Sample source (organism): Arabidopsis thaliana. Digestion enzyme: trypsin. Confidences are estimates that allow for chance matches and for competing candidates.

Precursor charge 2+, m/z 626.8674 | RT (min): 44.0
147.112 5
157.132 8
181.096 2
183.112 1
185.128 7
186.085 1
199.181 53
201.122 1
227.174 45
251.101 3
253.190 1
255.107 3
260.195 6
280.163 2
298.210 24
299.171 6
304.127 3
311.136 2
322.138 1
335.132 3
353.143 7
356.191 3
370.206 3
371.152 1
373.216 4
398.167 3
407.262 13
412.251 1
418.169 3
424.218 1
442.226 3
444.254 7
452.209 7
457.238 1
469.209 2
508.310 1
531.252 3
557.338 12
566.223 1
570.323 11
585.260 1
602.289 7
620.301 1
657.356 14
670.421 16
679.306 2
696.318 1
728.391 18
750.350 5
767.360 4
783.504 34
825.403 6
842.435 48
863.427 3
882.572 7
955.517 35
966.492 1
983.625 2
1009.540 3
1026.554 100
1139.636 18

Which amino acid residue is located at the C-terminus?
K = lysine.

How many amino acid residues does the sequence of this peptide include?
11 residues long.

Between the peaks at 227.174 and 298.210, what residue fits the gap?
With a residue mass of 71.037, alanine (A) matches the gap of 71.036.

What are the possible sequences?
ILALNASYFLK, firm, 99%

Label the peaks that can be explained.
y9+ at 1026.554, a2+ at 199.181, y7+ at 842.435, b2+ at 227.174, y8+ at 955.517, b3+ at 298.210, y10+ at 1139.636, y6+ at 728.391, y5+ at 657.356, y3+ at 407.262, y4+ at 570.323, int LA-CO at 157.132, int LA at 185.128, y2+ at 260.195, y7-NH3+ at 825.403, int ALN at 299.171, y1+ at 147.112, int SY at 251.101, int SYF at 398.167, int ALNA at 370.206, int ASY-H2O at 304.127, int YF at 311.136, int NA at 186.085, int ASY at 322.138, int LALN at 412.251, int YFL at 424.218, b5-NH3+ at 508.310